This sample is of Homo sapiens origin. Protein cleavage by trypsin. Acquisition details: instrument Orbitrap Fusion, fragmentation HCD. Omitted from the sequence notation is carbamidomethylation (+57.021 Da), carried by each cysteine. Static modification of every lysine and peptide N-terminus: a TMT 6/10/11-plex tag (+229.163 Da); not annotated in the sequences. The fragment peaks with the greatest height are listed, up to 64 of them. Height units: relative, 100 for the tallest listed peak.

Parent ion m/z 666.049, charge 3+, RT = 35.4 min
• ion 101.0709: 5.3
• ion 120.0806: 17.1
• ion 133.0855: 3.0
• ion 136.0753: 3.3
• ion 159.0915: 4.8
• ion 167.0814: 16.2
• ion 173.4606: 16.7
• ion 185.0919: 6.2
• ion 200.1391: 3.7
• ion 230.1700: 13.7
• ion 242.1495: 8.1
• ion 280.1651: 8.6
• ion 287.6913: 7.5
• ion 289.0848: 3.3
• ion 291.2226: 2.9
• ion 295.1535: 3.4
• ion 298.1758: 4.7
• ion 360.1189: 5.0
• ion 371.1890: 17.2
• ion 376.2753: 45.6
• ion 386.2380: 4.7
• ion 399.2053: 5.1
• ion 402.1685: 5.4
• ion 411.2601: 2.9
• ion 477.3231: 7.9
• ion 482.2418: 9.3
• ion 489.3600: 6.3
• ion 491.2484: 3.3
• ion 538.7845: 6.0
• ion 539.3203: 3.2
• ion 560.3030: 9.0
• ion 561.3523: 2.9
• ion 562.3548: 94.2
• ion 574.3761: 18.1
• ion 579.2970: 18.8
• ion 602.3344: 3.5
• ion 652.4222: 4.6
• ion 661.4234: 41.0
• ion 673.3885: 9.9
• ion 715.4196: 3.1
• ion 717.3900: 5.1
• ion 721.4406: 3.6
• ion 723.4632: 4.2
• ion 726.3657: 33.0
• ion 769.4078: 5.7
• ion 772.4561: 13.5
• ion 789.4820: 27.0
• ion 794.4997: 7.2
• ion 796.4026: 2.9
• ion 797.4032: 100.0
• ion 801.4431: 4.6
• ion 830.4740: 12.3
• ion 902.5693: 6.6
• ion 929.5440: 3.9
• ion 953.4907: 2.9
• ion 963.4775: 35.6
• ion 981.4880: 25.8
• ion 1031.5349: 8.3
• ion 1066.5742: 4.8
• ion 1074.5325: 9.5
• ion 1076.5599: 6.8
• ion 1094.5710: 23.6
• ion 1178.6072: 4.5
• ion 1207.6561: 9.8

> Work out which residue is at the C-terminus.
Lysine (K)

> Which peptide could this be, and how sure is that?
YADFAPSLLQVWK, probability 99%

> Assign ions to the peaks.
101.0709: immonium Q, 120.0806: immonium F, 136.0753: immonium Y, 159.0915: immonium W, 167.0814: int. PS-H2O, 185.0919: int. PS, 230.1700: whole tag, 242.1495: int. LQ, 280.1651: int. PSL-H2O, 298.1758: int. PSL, 376.2753: y1, 411.2601: int. PSLL, 539.3203: int. PSLLQ, 562.3548: y2, 579.2970: b3, 661.4234: y3, 726.3657: b4, 769.4078: a5, 772.4561: y4-NH3, 789.4820: y4, 797.4032: b5, 902.5693: y5, 953.4907: a7, 963.4775: b7-H2O, 981.4880: b7, 1066.5742: a8, 1076.5599: b8-H2O, 1094.5710: b8, 1207.6561: b9

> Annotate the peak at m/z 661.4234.
Peak at m/z 661.4234, assigned y3: the last 3 residues (VWK), charge 1+.

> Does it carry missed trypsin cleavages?
It has none.

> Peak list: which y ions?
y1, y2, y3, y4 and y5.

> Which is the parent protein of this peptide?
Regulator of nonsense transcripts 2 (UPF2, Q9HAU5), residues 233 to 245.